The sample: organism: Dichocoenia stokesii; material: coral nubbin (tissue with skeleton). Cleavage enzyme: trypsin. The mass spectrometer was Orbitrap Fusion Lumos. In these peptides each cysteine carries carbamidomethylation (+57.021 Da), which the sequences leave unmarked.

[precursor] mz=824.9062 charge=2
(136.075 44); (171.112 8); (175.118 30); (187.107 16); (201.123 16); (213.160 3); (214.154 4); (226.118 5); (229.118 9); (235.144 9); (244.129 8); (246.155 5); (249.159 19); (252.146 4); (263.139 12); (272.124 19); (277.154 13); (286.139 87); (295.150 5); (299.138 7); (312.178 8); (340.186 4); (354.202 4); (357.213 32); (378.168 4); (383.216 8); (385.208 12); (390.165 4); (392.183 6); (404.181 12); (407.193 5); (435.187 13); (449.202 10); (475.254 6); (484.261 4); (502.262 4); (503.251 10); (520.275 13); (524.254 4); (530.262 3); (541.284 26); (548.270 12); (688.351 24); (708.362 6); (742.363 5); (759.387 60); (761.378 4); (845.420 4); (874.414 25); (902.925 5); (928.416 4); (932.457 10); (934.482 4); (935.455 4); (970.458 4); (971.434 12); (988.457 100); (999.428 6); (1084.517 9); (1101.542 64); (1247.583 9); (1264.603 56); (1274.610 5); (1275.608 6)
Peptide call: LGDIYVNDAFGTAHR
Confidence: 99%
Modified residues: none
Chemical formula: C73H109N21O23
Matched intensity: 57%
Bonds covered: 11 of 14
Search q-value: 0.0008
Precursor neutral mass: 1647.798 Da
Residues the ladder does not order: L1-G2, I4-V6
Marked peaks: 175.118 [y1], 312.178 [y2], 383.216 [y3], 484.261 [y4], 541.284 [y5], 688.351 [y6], 759.387 [y7], 874.414 [y8], 988.457 [y9], 171.112 [b2], 286.139 [b3], 295.150 [y2-NH3], 524.254 [y5-NH3], 742.363 [y7-NH3], 971.434 [y9-NH3], 201.123 [internal-DI-CO], 229.118 [internal-DI], 235.144 [internal-YV-CO], 249.159 [internal-IY-CO], 263.139 [internal-YV], 277.154 [internal-IY], 392.183 [internal-DIY], 449.202 [internal-GDIY], 136.075 [imm. Y]